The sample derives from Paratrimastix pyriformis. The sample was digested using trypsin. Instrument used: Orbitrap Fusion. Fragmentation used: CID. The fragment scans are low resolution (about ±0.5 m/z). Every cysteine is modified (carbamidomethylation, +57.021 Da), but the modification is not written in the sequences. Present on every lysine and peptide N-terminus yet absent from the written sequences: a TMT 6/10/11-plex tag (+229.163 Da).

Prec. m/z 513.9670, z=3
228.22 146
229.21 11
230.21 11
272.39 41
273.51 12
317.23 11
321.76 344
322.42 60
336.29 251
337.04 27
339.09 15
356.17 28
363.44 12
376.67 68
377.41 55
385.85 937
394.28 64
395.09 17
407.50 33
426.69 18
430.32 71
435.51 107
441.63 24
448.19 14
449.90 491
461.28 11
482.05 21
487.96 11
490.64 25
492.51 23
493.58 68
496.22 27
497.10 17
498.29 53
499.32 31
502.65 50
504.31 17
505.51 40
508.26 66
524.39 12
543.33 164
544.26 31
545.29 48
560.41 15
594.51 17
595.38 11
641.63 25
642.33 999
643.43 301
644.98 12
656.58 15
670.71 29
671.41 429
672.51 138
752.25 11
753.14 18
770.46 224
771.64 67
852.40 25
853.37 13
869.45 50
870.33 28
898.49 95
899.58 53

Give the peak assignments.
545.29 = y(4) | 642.33 = y(5) +P | 321.76 = y(5) 2+ | 869.45 = y(7) +VQ | 435.51 = y(7) 2+ | 430.32 = b(2) +SL | 543.33 = b(3) +I | 671.41 = b(4) +Q | 336.29 = b(4) 2+ | 898.49 = b(6) +VQ | 449.90 = b(6) 2+ | 498.29 = b(7) 2+ +P | 852.40 = y(7)-NH3 | 385.85 = y(6) 2+ or b(5) 2+ | 770.46 = b(5) or y(6) | 544.26 = b(3) 13C | 643.43 = y(5) 13C | 672.51 = b(4) 13C | 853.37 = y(7)-NH3 13C | 870.33 = y(7) 13C | 899.58 = b(6) 13C

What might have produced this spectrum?
SLIQVQPPWSR [confident]

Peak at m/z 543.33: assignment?
Ion b(3) is the peak at m/z 543.33: the first 3 residues (SLI), charge 1+.